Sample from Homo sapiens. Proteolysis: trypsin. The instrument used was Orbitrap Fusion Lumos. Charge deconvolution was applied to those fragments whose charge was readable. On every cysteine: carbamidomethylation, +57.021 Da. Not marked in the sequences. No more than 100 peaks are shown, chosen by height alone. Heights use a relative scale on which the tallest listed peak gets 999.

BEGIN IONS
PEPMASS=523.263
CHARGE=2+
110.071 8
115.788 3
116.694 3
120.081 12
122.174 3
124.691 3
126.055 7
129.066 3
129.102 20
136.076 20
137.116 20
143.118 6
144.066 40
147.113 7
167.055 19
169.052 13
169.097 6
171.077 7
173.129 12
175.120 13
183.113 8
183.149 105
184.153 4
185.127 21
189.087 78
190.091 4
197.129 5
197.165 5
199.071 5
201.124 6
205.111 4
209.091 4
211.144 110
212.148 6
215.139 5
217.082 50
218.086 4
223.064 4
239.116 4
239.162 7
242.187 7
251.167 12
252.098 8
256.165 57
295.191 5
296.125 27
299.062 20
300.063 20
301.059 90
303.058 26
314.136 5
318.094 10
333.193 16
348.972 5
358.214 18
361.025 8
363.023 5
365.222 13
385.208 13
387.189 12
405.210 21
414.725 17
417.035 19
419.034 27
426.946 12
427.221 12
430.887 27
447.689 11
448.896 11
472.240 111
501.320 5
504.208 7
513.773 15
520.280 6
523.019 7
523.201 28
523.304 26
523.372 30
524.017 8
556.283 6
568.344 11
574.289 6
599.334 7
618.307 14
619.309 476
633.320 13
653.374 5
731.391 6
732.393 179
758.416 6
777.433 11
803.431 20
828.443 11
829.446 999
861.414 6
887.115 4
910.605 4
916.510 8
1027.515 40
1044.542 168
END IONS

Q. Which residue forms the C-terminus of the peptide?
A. That is arginine (R).

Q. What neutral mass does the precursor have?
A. 1044.511 Da, i.e. (m/z − 1.00728) × 2.

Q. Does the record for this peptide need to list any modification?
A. Yes. Modification entry: a heavy SILAC label on R9.

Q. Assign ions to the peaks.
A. 185.127: y1 | 256.165: y2 | 385.208: y3 | 472.240: y4 | 619.309: y5 | 732.393: y6 | 829.446: y7 | 217.082: b2 | 314.136: b3 | 427.221: b4 | 574.289: b5 | 199.071: b2-H2O | 296.125: b3-H2O | 556.283: b5-H2O | 189.087: a2 | 183.149: int(PL-CO) | 211.144: int(PL) | 358.214: int(PLF) | 120.081: Imm-F | 184.153: int(PL-CO) iso1 | 190.091: a2 iso1 | 212.148: int(PL) iso1 | 218.086: b2 iso1

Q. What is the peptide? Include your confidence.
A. DTPLFSEAR[Label:13C(6)15N(4)]
Probability: 99%
Other candidates: none

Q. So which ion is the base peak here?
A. It is y7 at m/z 829.446: the last 7 residues (PLFSEAR), charge 1+.